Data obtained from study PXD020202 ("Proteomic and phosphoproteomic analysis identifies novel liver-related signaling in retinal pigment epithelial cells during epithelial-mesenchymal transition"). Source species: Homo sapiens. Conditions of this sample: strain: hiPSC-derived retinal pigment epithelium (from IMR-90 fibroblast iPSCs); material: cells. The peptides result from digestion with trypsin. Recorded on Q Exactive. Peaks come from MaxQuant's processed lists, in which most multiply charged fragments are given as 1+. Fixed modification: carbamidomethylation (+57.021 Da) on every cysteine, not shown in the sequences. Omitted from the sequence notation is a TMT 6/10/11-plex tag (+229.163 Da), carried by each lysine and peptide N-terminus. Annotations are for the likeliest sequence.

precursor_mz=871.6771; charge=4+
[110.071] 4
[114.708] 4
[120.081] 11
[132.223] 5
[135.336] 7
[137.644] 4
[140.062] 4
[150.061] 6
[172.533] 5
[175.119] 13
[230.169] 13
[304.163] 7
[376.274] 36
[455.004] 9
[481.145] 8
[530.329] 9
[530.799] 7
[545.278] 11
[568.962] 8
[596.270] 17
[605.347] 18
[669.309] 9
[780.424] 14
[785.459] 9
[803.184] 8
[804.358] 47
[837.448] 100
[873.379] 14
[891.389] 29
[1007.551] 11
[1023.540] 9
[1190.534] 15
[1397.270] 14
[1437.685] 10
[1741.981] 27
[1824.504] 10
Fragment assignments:
110.071 → imm. H
120.081 → imm. F
175.119 → y1
230.169 → cleaved tag
304.163 → y2
530.329 → y4
545.278 → b3
780.424 → y6
804.358 → b6
837.448 → y7
873.379 → b7-H2O
891.389 → b7
1007.551 → y9
1190.534 → b10
Candidate: EADGSDSLEGFVLCHSIAGGTGSGLGSYLLER
Confidence: 90%
Could also be: nothing close
Calculated mass: 3482.6827 Da
Precursor error: -1.0 ppm
Intensity explained: 56%
Bond coverage: 10 of 31
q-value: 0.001
Neutral mass: 3482.679 Da
Order taken from the database: E1-D3, G4-D6, L8-G10, F11-S23, G24-L25, S27-Y28